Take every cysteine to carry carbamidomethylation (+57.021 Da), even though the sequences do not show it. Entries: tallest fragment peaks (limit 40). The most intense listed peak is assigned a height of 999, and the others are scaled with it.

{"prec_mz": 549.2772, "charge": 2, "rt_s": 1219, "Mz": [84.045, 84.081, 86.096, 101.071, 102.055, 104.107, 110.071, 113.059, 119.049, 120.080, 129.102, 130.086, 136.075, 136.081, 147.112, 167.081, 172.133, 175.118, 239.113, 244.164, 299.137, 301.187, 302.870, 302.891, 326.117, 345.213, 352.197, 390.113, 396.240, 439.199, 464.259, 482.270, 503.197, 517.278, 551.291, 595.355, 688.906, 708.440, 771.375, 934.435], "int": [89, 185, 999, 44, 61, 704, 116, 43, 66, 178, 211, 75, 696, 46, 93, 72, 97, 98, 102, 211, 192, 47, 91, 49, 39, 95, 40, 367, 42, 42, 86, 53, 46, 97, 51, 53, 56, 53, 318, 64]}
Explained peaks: L/I immonium = 86.096 | b3 = 390.113 | y1-H2O = 129.102 | y2 = 244.164 | K-NH3 immonium = 84.081 | H immonium = 110.071 | precursor-CH4SO²⁺ = 517.278 | y3 = 345.213 | y1 = 147.112 | a1 = 84.045 | y4-H2O = 464.259 | y1-NH3 = 130.086 | y4 = 482.270 | y6 = 708.440 | y5 = 595.355 | b4 = 503.197 | Q immonium = 101.071 | b4-CH4SO = 439.199 | IHT internal = 352.197 | b3-CH4SO = 326.117
Candidate: [-17.0265]-QMM[+15.9949]LIHTPK
Certainty: likely
Close rivals: [-17.0265]-QM[+15.9949]MLIHTPK - unlikely
Neutral mass: 1096.540 Da

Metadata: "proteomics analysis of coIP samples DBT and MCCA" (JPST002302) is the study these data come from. The sample was obtained from Mus musculus. Experimental condition: genotype: wild type; treatment: anti-DBT antibody pull-down. The digestion used trypsin. The measurements used Q Exactive as the mass spectrometer and HCD for fragmentation.